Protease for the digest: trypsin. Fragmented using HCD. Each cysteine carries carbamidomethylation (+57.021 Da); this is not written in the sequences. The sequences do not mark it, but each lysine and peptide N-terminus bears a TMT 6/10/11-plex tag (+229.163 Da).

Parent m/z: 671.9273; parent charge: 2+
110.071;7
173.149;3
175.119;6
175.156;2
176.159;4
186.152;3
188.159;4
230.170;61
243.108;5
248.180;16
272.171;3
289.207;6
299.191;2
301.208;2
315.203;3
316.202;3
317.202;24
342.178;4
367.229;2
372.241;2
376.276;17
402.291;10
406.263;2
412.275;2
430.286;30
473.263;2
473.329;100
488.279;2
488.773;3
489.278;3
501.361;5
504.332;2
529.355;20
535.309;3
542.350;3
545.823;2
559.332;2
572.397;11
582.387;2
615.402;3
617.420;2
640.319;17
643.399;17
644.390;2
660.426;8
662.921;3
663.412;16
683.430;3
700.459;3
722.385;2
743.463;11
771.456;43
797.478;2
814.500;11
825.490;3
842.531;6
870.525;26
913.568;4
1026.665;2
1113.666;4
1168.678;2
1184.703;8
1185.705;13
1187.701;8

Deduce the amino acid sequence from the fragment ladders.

The precursor ion at m/z 671.9273 carries charge 2+, so its neutral mass is 1341.840 Da.

In the y series, reading runs from the C-terminus and begins at water plus a proton (19.018):
y1 376.276: +357.258 = K(+229.16)
y2 473.329: +97.053 = P
y3 572.397: +99.068 = V
y4 700.459: +128.062 = Q
y5 814.500: +114.041 = N
y6 913.568: +99.068 = V
Subtract the last y ion from the whole peptide (MH+): 429.28 = possibly L/I + S, or T + V, after taking off the terminal +229.16

The b series goes from the N-terminus, and its starting value is a proton (1.007):
b1 317.202: +316.195 = S with the terminal +229.16
b2 430.286: +113.084 = L/I
b3 529.355: +99.069 = V
b4 643.399: +114.044 = N
b5 771.456: +128.057 = Q
b6 870.525: +99.069 = V
Going from the last b ion to the whole peptide (MH+ minus water): 454.31 = possibly K(+229.16) + P

Match: SLVNQVPK, calculated mass 1341.839 Da. Caveat: nothing in these steps tells L from I.

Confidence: 0.99
Fragment annotation: whole tag (230.170), int. NQ (243.108), a1 (289.207), b1 (317.202), int. VNQ (342.178), y1 (376.276), a2 (402.291), b2-H2O (412.275), b2 (430.286), y2 (473.329), a3 (501.361), b3 (529.355), y3 (572.397), a4 (615.402), b4 (643.399), p-H2O^2 (662.921), p-NH3^2 (663.412), y4-NH3 (683.430), y4 (700.459), a5 (743.463), b5 (771.456), y5-NH3 (797.478), y5 (814.500), a6 (842.531), b6 (870.525), y6 (913.568)